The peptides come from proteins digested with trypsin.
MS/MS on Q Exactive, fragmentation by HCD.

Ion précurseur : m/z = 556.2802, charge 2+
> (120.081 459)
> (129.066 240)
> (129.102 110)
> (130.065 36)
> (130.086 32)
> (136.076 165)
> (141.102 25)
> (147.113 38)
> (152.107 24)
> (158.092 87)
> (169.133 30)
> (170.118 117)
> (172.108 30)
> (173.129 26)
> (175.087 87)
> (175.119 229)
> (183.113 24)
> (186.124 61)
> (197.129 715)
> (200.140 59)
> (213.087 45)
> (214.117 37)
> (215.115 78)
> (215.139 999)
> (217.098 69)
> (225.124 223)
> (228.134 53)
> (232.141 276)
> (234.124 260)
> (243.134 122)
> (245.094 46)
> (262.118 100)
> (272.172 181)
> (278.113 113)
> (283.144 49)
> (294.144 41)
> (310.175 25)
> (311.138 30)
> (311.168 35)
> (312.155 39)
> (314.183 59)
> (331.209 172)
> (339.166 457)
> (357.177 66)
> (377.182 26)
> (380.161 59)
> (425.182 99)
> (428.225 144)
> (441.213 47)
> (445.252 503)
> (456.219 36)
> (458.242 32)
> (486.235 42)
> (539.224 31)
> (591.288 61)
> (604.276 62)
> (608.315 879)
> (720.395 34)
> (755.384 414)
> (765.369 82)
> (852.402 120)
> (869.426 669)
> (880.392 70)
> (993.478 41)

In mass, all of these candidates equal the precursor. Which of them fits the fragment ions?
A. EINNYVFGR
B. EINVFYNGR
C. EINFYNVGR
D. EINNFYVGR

C fits best. Ion types: b and y; matched: 6 for A, 6 for B, 9 for C and 7 for D.

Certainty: confident
Peak identities: 175.119: y1, 232.141: y2, 331.209: y3, 445.252: y4, 608.315: y5, 755.384: y6, 869.426: y7, 243.134: b2, 357.177: b3, 158.092: y1-NH3, 215.115: y2-NH3, 314.183: y3-NH3, 428.225: y4-NH3, 591.288: y5-NH3, 852.402: y7-NH3, 225.124: b2-H2O, 339.166: b3-H2O, 486.235: b4-H2O, 215.139: a2, 186.124: int NV-CO, 200.140: int IN-CO, 214.117: int NV, 228.134: int IN, 234.124: int NF-CO, 262.118: int NF, 278.113: int YN, 283.144: int FY-CO, 311.138: int FY, 377.182: int YNV, 425.182: int NFY, 539.224: int NFYN, 120.081: immonium F, 136.076: immonium Y